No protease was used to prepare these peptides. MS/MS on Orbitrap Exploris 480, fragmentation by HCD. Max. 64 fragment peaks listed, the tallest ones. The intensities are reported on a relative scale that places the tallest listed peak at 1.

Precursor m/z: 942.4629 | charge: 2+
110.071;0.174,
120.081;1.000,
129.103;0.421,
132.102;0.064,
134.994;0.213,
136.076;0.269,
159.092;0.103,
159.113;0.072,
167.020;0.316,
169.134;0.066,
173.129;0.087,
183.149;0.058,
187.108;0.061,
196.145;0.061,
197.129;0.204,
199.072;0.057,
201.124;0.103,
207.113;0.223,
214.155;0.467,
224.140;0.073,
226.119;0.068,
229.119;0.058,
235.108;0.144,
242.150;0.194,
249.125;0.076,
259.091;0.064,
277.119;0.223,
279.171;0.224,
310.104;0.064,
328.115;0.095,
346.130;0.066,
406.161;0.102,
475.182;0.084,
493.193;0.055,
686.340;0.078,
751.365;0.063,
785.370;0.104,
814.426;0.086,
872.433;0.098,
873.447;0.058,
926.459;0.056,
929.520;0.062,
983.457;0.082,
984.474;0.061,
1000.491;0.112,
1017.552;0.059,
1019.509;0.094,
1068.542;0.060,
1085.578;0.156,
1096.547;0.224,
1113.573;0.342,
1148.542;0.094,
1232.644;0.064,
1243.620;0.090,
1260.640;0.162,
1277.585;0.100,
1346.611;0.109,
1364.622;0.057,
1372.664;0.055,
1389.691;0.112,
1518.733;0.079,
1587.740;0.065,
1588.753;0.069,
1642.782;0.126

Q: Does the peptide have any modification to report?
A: No, none to report.

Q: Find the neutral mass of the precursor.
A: 1882.911 Da, the result of (m/z minus 1.00728) times 2.

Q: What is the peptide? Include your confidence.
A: QLPFRGDEGIFEESFI
Assignment confidence: secure, 99%

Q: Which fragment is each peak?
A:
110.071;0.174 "n/a",
120.081;1.000 "immonium F",
129.103;0.421 "n/a",
132.102;0.064 "y1",
134.994;0.213 "n/a",
136.076;0.269 "n/a",
159.092;0.103 "n/a",
159.113;0.072 "n/a",
167.020;0.316 "n/a",
169.134;0.066 "n/a",
173.129;0.087 "n/a",
183.149;0.058 "n/a",
187.108;0.061 "n/a",
196.145;0.061 "n/a",
197.129;0.204 "n/a",
199.072;0.057 "n/a",
201.124;0.103 "n/a",
207.113;0.223 "SF-CO internal",
214.155;0.467 "a2",
224.140;0.073 "b2-H2O",
226.119;0.068 "n/a",
229.119;0.058 "n/a",
235.108;0.144 "SF internal",
242.150;0.194 "b2",
249.125;0.076 "FE-CO internal",
259.091;0.064 "EE internal",
277.119;0.223 "FE internal",
279.171;0.224 "y2",
310.104;0.064 "n/a",
328.115;0.095 "n/a",
346.130;0.066 "n/a",
406.161;0.102 "FEE internal",
475.182;0.084 "n/a",
493.193;0.055 "FEES internal",
686.340;0.078 "b12-H2O^2+",
751.365;0.063 "b13-NH3^2+",
785.370;0.104 "n/a",
814.426;0.086 "b7",
872.433;0.098 "n/a",
873.447;0.058 "n/a",
926.459;0.056 "n/a",
929.520;0.062 "n/a",
983.457;0.082 "b9-NH3",
984.474;0.061 "n/a",
1000.491;0.112 "b9",
1017.552;0.059 "n/a",
1019.509;0.094 "n/a",
1068.542;0.060 "n/a",
1085.578;0.156 "a10",
1096.547;0.224 "b10-NH3",
1113.573;0.342 "b10",
1148.542;0.094 "n/a",
1232.644;0.064 "a11",
1243.620;0.090 "b11-NH3",
1260.640;0.162 "b11",
1277.585;0.100 "n/a",
1346.611;0.109 "n/a",
1364.622;0.057 "n/a",
1372.664;0.055 "b12-NH3",
1389.691;0.112 "b12",
1518.733;0.079 "b13",
1587.740;0.065 "b14-H2O",
1588.753;0.069 "b14-NH3",
1642.782;0.126 "y14"

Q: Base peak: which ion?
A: Assignment for m/z 120.081: immonium F, i.e. the immonium ion of phenylalanine.

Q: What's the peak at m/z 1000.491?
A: m/z 1000.491 corresponds to b9, i.e. the first 9 residues (QLPFRGDEG), charge 1+.